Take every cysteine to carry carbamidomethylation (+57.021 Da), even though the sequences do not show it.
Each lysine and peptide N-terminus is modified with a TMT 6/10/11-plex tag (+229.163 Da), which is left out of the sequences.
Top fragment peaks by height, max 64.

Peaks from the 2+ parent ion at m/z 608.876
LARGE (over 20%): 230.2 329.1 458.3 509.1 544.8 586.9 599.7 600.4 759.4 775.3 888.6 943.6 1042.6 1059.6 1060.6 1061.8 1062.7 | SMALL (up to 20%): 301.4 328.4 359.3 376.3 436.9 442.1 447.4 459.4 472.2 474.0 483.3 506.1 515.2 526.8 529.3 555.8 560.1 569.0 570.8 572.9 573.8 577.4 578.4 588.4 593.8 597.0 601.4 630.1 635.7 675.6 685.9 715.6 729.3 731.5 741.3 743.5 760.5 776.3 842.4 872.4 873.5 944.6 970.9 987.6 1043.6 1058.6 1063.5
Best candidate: VLSTELAVR (confidence 99%)
Modifications: only the fixed ones; Calculated monoisotopic mass: 1215.7390 Da; Intensity explained: 42%; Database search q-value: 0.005; From protein: Multifunctional protein CAD (CAD, P27708); Taxon: Homo sapiens; Precursor neutral mass: 1215.737 Da; Stretches of unproven order: T4-E5
Interpreted peaks:
  888.6 y8
  759.4 b5
  458.3 y4
  943.6 b7
  599.7 prec-H2O^2
  1042.6 b8
  329.1 b1
  775.3 y7
  776.3 y7 M+1
  944.6 b7 M+1
  872.4 b6
  459.4 y4 M+1
  1043.6 b8 M+1
  760.5 b5 M+1
  529.3 b3

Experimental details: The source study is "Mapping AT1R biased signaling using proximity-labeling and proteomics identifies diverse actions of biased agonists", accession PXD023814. Material from Homo sapiens was analysed. Sample details: material: cells (streptavidin-enriched proximity-labeled proteins); genotype: doxycycline-inducible AT1R-APEX overexpression; extract: biotin-streptavidin enrichment; method: TMT multiplexed labeling, Orbitrap. The peptides result from digestion with trypsin. Fragmentation = CID. Fragment masses are of low resolution, good to about 0.5 m/z.